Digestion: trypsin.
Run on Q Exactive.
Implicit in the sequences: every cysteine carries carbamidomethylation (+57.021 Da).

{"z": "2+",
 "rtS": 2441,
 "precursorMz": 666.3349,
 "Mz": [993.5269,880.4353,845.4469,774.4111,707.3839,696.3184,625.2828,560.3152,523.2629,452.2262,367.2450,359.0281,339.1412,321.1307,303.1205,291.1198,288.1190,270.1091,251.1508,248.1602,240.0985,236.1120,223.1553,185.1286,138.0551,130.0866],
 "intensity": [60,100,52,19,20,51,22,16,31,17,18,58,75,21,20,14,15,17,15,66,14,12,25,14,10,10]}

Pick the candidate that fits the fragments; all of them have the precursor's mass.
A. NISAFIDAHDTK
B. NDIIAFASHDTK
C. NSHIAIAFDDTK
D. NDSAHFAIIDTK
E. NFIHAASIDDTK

NSHIAIAFDDTK (C).

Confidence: 0.99
Interpreted peaks: y2 (248.1602), y5 (625.2828), y6 (696.3184), y8 (880.4353), y9 (993.5269), b3 (339.1412), b4 (452.2262), b5 (523.2629), b7 (707.3839), y1-NH3 (130.0866), b3-H2O (321.1307), internal-IA (185.1286), internal-HI-CO (223.1553), internal-HI (251.1508)